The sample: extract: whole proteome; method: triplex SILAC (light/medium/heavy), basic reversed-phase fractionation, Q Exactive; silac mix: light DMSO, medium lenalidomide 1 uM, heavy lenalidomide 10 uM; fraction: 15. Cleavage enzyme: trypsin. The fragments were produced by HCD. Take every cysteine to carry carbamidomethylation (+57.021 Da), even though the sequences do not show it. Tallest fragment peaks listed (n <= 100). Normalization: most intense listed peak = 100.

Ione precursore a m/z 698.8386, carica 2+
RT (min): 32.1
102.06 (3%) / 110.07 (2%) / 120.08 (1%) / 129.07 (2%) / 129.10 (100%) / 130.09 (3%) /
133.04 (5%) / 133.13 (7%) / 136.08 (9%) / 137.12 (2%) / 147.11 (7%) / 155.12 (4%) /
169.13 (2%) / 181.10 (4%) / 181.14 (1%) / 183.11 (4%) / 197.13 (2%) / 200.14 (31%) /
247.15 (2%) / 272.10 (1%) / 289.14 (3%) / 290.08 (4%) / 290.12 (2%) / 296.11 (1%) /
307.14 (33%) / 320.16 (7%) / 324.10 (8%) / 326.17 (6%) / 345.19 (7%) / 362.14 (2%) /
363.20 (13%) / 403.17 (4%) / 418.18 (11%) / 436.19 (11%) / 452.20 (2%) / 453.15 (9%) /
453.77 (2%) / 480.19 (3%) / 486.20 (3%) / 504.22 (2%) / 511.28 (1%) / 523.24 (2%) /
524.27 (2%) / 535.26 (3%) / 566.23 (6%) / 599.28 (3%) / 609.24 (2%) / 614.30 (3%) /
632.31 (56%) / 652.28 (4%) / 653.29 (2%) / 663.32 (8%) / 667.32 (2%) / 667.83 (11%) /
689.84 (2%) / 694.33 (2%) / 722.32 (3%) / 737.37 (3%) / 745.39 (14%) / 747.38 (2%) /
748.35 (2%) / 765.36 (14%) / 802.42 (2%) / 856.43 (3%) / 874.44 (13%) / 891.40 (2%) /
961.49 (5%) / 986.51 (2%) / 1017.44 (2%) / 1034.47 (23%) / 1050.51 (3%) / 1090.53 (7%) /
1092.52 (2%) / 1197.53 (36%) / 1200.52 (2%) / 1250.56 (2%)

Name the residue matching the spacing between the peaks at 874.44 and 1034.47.
Between the peaks lies a gap of 160.03, matching cysteine (C) with carbamidomethylation, for which the residue mass is 160.03.

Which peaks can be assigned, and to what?
147.11 (y1 +K), 307.14 (y2 +C), 436.19 (y3 +E), 535.26 (y4 +V), 632.31 (y5 +P), 745.39 (y6 +L), 874.44 (y7 +E), 1034.47 (y8 +C), 1197.53 (y9 +Y), 663.32 (y10^2 +K), 200.14 (b2 +AK), 363.20 (b3 +Y), 523.24 (b4 +C), 652.28 (b5 +E), 765.36 (b6 +L), 961.49 (b8 +PV), 1090.53 (b9 +E), 1250.56 (b10 +C), 129.10 (y1-18), 130.09 (y1-17), 289.14 (y2-18), 290.12 (y2-17), 418.18 (y3-18), 614.30 (y5-18), 856.43 (y7-18), 1017.44 (y8-17), 183.11 (b2-17), 345.19 (b3-18), 737.37 (a6), 689.84 (parent-18^2), 169.13 (internal PV-28), 197.13 (internal PV), 290.08 (internal CE), 296.11 (internal YC-28), 324.10 (internal YC), 326.17 (internal PVE), 403.17 (internal CEL), 452.20 (internal KYC), 453.15 (internal YCE), 566.23 (internal YCEL), 102.06 (immonium E), 133.04 (immonium C(cam)), 136.08 (immonium Y)

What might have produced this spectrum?
AKYCELPVECK (0.99)

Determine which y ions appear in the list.
y1, y2, y3, y4, y5, y6, y7, y8, y9 and y10.

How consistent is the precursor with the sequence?
Error in ppm: +7.1 (calculated m/z 698.8336).

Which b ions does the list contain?
b2, b3, b4, b5, b6, b8, b9 and b10.

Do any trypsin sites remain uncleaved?
Total missed: 1 (after K2).